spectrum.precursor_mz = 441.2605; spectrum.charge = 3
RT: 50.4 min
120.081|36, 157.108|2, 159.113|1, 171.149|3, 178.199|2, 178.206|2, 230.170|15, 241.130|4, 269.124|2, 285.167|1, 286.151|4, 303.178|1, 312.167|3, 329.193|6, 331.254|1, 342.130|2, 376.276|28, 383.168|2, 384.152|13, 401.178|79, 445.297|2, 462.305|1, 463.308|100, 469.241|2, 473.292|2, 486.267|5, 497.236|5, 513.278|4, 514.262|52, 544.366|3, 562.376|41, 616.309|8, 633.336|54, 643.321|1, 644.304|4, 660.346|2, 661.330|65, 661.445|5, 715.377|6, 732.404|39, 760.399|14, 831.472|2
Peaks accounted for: {"imm F": 120.081, "tag ion": 230.170, "b2-NH3": 269.124, "b2": 286.151, "y1": 376.276, "b3-H2O": 383.168, "b3-NH3": 384.152, "b3": 401.178, "y2-H2O": 445.297, "y2": 463.308, "a4": 486.267, "b4-NH3": 497.236, "b4": 514.262, "y3-H2O": 544.366, "y3": 562.376, "a5": 633.336, "b5-H2O": 643.321, "b5-NH3": 644.304, "b5": 661.330, "y4": 661.445, "a6": 732.404, "b6": 760.399}
Best candidate: REDLFVVSK[TMT6plex] (0.99)
Formula: C57[13C]4H101N14[15N]O17; Calculated mass: 1320.7604 Da; Precursor mass error: -0.6 ppm; Explained intensity: 91%; Backbone bonds with an ion: 7 of 8

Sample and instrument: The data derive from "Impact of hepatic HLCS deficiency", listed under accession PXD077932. Source species: Mus musculus. The sample: run type: fraction series; material: liver; genotype: Hlcs floxed; time: 24 h fasted; tmt mix: eGFP-injected control and iCre-injected Hlcs liver knockout; fraction: 15. Peptides were generated by digestion with trypsin. Tandem mass spectra were obtained on Orbitrap Fusion Lumos by means of HCD fragmentation.